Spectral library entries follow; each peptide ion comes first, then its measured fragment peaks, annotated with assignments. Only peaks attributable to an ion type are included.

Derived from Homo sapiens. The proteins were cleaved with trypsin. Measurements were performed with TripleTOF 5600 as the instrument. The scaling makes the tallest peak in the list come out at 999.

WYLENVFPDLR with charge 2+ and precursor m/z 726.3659
136.074	205	immonium Y
288.201	882	y2
322.152	827	a2
350.149	308	b2
500.289	206	y4
647.362	999	y5
746.424	322	y6
860.466	528	y7
989.503	416	y8
1102.584	518	y9
1265.650	309	y10
Assignment confidence: confident, 99%